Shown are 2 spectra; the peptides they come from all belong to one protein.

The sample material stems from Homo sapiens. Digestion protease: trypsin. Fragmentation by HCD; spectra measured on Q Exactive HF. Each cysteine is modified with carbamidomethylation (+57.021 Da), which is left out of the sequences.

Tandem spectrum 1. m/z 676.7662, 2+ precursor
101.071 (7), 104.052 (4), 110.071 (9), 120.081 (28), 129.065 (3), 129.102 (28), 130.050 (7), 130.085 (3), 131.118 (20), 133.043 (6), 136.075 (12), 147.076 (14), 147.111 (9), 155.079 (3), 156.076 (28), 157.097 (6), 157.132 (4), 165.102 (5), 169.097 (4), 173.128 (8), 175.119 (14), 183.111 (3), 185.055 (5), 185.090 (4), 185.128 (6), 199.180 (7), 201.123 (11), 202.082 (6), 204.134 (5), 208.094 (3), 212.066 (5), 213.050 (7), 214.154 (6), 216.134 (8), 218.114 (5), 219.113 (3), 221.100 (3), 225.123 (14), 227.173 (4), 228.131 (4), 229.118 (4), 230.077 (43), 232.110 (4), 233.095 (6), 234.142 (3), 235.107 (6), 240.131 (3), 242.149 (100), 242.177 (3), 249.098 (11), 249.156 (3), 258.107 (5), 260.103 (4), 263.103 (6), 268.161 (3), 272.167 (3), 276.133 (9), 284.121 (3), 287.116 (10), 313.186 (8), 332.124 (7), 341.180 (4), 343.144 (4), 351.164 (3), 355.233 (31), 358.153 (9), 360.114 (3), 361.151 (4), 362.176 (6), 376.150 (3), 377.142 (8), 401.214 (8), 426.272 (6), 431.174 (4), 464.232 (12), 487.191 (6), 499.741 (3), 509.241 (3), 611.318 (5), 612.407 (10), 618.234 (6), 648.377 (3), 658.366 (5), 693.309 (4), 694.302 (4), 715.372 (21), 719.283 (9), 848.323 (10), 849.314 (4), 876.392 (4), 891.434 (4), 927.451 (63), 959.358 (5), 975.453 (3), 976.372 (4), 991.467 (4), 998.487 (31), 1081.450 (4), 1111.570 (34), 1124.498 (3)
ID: DNFQETMEAMH (prob. 0.99)
Fragment assignments: {"101.071": "imm. Q", "104.052": "imm. M", "110.071": "imm. H", "120.081": "imm. F", "156.076": "y1", "202.082": "a2", "212.066": "b2-H2O", "213.050": "b2-NH3", "230.077": "b2", "287.116": "y2", "332.124": "internal MEA", "358.153": "y3", "360.114": "b3-NH3", "377.142": "b3", "487.191": "y4", "618.234": "y5", "719.283": "y6", "848.323": "y7", "849.314": "b7-NH3", "959.358": "y8-NH3", "976.372": "y8"}

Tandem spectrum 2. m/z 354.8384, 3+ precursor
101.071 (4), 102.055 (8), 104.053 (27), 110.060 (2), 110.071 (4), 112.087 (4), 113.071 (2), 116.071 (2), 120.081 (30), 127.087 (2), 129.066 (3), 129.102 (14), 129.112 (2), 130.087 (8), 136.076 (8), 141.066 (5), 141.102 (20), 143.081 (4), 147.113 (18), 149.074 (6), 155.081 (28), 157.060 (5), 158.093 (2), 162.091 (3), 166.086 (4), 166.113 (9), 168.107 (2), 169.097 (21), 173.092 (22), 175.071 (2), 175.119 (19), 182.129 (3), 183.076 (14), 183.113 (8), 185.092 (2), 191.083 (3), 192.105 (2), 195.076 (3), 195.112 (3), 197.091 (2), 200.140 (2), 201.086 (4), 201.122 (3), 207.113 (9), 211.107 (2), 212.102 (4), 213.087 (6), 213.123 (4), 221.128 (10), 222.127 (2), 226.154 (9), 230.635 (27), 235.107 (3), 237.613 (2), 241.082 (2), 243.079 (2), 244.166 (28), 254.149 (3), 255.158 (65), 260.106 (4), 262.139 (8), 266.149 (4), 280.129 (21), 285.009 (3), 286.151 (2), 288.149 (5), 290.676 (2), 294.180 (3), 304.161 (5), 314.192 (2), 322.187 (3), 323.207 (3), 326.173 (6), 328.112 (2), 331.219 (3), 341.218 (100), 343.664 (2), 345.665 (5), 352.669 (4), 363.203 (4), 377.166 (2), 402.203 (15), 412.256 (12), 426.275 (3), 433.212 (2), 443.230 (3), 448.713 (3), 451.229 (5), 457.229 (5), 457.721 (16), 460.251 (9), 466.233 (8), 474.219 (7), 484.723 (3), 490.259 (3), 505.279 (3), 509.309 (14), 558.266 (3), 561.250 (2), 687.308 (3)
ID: MQVEDERR (prob. 0.99)
Fragment assignments: {"101.071": "imm. Q", "102.055": "imm. E", "104.053": "imm. M", "112.087": "imm. R-NH3", "129.112": "imm. R", "158.093": "y1-NH3", "166.113": "y2²⁺", "175.119": "y1", "230.635": "y3²⁺", "243.079": "b2-NH3", "260.106": "b2", "288.149": "y4²⁺", "314.192": "y2-NH3", "331.219": "y2", "343.664": "y5-H2O²⁺", "352.669": "y5²⁺", "402.203": "y6²⁺", "457.229": "y7-H2O²⁺", "457.721": "y7-NH3²⁺", "466.233": "y7²⁺", "558.266": "y4-NH3", "687.308": "y5-NH3"}

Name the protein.
Myosin-10 (MYH10, P35580).